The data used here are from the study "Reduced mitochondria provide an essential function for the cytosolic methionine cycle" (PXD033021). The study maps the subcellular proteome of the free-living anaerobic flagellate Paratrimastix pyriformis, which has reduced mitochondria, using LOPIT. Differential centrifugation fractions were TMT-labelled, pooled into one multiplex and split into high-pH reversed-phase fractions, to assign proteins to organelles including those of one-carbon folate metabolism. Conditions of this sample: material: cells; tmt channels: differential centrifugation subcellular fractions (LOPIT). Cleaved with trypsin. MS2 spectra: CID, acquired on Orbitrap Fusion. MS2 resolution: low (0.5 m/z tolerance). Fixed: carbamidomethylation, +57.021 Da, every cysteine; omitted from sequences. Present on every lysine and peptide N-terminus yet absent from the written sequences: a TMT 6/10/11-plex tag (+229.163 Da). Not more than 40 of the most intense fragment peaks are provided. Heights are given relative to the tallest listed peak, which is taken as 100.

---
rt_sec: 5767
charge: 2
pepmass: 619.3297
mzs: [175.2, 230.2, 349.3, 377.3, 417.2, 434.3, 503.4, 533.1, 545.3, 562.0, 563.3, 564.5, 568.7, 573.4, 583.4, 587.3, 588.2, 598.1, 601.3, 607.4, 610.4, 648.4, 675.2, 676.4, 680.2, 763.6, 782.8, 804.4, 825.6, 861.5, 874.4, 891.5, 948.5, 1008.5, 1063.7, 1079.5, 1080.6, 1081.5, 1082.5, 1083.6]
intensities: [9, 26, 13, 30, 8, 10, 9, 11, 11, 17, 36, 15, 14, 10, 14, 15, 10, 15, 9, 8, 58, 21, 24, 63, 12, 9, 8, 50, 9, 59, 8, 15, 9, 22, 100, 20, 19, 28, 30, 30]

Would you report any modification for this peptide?
Negative.

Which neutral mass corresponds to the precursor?
It is 1236.645 Da, since (m/z − 1.00728) × 2 gives that value.

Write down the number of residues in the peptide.
Peptide length = 8 residues.

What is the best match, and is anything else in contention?
- FWLQSGDR (prob. 99%)

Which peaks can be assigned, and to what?
175.2 y1+; 349.3 a1+; 377.3 b1+; 417.2 y4-NH3+; 434.3 y4+; 545.3 b2-H2O+ or y5-NH3+; 563.3 b2+; 610.4 parent-H2O++; 648.4 a3+; 675.2 y6+; 676.4 b3+; 804.4 b4+; 861.5 y7+; 874.4 b5-NH3+; 891.5 b5+; 948.5 b6+; 1063.7 b7+

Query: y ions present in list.
y1, y4, y6 and y7.

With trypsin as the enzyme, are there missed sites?
No missed cleavages.

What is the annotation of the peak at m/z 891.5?
The ion b5+ gives the peak at m/z 891.5; it corresponds to the first 5 residues (FWLQS), charge 1+.

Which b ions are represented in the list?
b1, b2, b3, b4, b5, b6 and b7.